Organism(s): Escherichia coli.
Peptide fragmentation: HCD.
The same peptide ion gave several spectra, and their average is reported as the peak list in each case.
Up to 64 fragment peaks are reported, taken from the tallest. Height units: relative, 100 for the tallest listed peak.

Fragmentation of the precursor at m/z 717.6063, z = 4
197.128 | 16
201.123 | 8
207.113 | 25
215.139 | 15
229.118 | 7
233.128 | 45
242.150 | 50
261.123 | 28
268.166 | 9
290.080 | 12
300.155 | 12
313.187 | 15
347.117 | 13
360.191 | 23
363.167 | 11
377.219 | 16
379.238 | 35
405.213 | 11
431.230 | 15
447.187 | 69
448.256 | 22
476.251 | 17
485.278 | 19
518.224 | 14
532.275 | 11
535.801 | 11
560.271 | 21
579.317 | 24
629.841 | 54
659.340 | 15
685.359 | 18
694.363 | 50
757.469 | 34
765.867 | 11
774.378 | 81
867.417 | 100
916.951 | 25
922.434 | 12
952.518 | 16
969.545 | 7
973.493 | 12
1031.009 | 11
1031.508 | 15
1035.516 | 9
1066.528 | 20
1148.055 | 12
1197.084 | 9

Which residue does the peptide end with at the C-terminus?
Arginine, written R.

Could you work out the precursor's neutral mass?
Subtract 1.00728 from the m/z and multiply the result by 4: 2866.396 Da.

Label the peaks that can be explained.
  757.469 y6
  379.238 y6^2
  969.545 y8
  485.278 y8^2
  535.801 y9^2
  579.317 y10^2
  629.841 y11^2
  694.363 y12^2
  774.378 y13^2
  867.417 y14^2
  916.951 y15^2
  973.493 y16^2
  1031.009 y17^2
  1066.528 y18^2
  1148.055 y19^2
  242.150 b3
  405.213 b4
  476.251 b5
  922.434 b9
  1035.516 b10
  952.518 y8-NH3
  685.359 y12-H2O^2
  765.867 y13-NH3^2
  377.219 a4
  448.256 a5
  201.123 internal-DL-CO
  229.118 internal-DL
  233.128 internal-PY-CO
  261.123 internal-PY
  290.080 internal-C[Carbamidomethyl]E
  300.155 internal-ADL
  347.117 internal-WC[Carbamidomethyl]
  447.187 internal-PYAD
  560.271 internal-PYADL
  659.340 internal-PYADLV
  1031.508 y17^2 M+1

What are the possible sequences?
1) GLAYAPYADLVWC[Carbamidomethyl]ETSTPDLELARR (prob. 99%)

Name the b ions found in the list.
b3, b4, b5, b9 and b10.

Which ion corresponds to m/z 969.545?
m/z 969.545 is labelled y8, which refers to the last 8 residues (PDLELARR), charge 1+.

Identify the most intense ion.
Assignment for m/z 867.417: y14^2, i.e. the last 14 residues (WCETSTPDLELARR), charge 2+.